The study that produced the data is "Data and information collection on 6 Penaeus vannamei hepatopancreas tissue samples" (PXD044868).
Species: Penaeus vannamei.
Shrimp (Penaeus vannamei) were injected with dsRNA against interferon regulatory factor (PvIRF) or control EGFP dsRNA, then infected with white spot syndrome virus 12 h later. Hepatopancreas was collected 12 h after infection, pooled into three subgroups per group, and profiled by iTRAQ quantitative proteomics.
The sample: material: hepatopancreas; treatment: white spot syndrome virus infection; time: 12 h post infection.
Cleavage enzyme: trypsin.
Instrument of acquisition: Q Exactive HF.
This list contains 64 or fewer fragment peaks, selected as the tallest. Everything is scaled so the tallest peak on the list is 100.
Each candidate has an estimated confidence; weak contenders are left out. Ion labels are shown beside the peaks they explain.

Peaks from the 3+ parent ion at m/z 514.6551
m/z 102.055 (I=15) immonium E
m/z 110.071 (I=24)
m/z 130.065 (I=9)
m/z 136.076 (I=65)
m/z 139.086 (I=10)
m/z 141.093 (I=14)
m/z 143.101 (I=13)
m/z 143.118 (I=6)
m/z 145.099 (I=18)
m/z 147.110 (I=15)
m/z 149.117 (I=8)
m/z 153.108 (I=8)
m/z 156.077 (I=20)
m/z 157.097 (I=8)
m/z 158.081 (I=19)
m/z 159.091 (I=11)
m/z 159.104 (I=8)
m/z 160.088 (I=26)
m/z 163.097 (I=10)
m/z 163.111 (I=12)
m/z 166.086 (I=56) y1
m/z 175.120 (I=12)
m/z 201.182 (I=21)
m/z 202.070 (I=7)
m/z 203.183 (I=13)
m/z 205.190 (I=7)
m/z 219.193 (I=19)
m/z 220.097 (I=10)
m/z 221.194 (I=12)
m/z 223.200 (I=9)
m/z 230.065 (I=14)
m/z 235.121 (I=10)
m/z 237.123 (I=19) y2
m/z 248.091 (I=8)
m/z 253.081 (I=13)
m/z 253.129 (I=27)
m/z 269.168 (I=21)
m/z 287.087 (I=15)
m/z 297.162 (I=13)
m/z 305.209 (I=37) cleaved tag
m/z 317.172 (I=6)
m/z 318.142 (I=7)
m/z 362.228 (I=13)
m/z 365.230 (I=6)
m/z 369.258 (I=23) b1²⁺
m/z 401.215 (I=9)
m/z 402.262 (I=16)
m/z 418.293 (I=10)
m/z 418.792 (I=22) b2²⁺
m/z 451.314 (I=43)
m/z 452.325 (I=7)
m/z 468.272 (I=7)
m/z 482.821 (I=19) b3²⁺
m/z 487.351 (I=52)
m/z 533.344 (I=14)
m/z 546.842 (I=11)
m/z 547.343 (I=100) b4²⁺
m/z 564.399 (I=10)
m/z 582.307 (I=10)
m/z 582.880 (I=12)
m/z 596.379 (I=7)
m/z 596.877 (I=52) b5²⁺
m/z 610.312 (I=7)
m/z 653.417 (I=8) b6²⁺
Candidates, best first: {"[iTRAQ8plex]-K[iTRAQ8plex]VQEVIAF": "99%"}
Mods: an iTRAQ 8-plex tag on the N-terminus and an iTRAQ 8-plex tag on K1
Calculated mass: 1540.9438 Da
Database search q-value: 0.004
Source protein: Adenylyl cyclase-associated protein (C7M84_004819, A0A3R7PMB6)
Location: 164-171
Species: Penaeus vannamei
Neutral mass: 1540.943 Da
Specificity: one end was not made by the enzyme